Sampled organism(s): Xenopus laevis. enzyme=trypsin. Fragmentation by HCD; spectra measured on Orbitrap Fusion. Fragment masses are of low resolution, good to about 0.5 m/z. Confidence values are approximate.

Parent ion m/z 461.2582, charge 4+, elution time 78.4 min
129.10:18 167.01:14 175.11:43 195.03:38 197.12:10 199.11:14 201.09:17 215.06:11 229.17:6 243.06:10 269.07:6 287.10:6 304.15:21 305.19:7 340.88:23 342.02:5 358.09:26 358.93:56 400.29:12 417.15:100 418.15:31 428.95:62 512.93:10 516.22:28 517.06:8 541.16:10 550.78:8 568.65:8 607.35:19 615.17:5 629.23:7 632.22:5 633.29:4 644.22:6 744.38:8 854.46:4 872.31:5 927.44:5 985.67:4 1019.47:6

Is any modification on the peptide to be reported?
No, none to report.

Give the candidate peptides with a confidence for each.
GHYTVGKEIIDLVLER, near certain, 99%

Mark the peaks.
167.01 a2+ | 175.11 y1+ | 195.03 b2+ | 287.10 y2-NH3+ | 304.15 y2+ | 358.09 b3+ | 417.15 y3+ | 418.15 y3+ isotope | 428.95 y11+++ | 516.22 y4+ | 517.06 y4+ isotope | 607.35 b11++ | 615.17 b6+ | 629.23 y5+ | 744.38 y6+ | 854.46 b8-H2O+ | 872.31 b8+

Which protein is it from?
Tubulin alpha chain (tuba5.S, Q7ZTP0), residues 106 to 121; it is shared, with other genes numbering 1.

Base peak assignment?
For m/z 417.15, the assignment is y3+: the last 3 residues (LER), charge 1+.

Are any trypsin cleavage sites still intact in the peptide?
1: after K7.

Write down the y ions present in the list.
y1, y2, y3, y4, y5, y6 and y11.